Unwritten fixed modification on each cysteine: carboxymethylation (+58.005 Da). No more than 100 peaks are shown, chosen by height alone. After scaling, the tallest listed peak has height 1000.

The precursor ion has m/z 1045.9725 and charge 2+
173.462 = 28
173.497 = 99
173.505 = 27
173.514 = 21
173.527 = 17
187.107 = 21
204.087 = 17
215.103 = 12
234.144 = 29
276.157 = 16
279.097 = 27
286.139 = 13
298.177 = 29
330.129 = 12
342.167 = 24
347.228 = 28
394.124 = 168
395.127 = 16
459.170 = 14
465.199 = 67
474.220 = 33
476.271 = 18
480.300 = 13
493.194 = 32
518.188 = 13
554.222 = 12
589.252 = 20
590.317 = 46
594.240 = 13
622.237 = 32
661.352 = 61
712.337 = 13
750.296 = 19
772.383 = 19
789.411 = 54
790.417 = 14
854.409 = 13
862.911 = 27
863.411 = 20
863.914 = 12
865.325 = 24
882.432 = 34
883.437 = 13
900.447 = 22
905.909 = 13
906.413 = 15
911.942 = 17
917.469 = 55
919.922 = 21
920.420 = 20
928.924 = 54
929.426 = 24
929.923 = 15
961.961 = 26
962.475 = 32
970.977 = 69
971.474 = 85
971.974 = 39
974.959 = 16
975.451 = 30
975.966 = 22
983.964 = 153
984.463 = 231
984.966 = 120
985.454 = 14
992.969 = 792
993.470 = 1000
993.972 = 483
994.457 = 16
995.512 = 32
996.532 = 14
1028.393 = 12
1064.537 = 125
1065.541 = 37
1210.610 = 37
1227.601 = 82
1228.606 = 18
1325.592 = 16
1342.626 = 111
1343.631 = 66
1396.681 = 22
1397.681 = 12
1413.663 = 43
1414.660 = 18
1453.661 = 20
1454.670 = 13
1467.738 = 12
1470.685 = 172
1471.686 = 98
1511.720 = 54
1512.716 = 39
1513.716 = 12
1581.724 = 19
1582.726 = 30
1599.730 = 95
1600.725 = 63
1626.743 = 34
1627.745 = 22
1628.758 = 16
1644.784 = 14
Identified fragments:
234.144,y2
279.097,b2
286.139,internal VEG
330.129,internal DDV
347.228,y3
394.124,b3
395.127,b3 iso1
459.170,internal DDVE
465.199,a4
476.271,y4
493.194,b4
590.317,y5
594.240,a5
622.237,b5
661.352,y6
750.296,b7
772.383,y7-NH3
789.411,y7
790.417,y7 iso1
900.447,y8-NH3
917.469,y8
1064.537,y9
1065.541,y9 iso1
1227.601,y10
1228.606,y10 iso1
1581.724,y14-NH3
1582.726,y14-NH3 iso1
Candidate: YDDVEGANYFQQANELSK
Estimated confidence: 0.99
Monoisotopic mass: 2089.9229 Da | Precursor error: +3.6 ppm | Explained intensity: 18% | Residues whose order the peaks leave open: Y1-D2, G6-A7, S17-K18

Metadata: The analysed material came from Sus scrofa. Conditions of this sample: material: vocal fold; treatment: native (not decellularized). Digestion protease: trypsin. Mass spectrometer: Orbitrap Fusion.